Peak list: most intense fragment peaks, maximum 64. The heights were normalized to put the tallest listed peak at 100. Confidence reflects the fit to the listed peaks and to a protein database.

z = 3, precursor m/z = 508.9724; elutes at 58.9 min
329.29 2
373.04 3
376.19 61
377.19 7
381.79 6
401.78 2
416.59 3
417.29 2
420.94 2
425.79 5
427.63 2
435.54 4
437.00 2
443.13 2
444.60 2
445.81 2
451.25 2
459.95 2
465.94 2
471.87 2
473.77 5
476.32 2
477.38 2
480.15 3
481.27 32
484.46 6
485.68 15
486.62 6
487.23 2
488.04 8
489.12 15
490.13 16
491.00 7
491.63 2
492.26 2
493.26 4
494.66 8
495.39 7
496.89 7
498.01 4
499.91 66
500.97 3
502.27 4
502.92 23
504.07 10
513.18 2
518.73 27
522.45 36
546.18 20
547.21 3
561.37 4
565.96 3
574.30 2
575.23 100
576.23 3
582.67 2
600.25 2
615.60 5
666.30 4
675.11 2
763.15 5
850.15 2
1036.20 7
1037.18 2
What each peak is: 376.19 -> y(1), 377.19 -> y(1) isotope, 481.27 -> b(7)-H2O 2+, 489.12 -> y(2), 490.13 -> b(7) 2+, 502.92 -> parent-H2O 3+, 513.18 -> b(3), 518.73 -> b(8) 2+, 546.18 -> y(3), 547.21 -> y(3) isotope, 575.23 -> b(9) 2+, 675.11 -> y(4), 763.15 -> b(5), 850.15 -> b(6), 1036.20 -> b(8), 1037.18 -> b(8) isotope
Shortlist: {"(+229.16)-AVLSYSEGLK(+229.16)": 0.99}
Theoretical neutral mass: 1523.8965 Da
Mass error: -0.7 ppm
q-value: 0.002
From protein: Tetratricopeptide repeat protein 4 (Ttc4, Q8R3H9)
Location: 98-107
Measured neutral mass: 1523.895 Da

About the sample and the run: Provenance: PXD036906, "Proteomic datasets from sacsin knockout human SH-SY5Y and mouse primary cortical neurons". Sample species: Mus musculus. Protease: trypsin. The peptide ions were fragmented by CID. Fragment masses are of low resolution, good to about 0.5 m/z.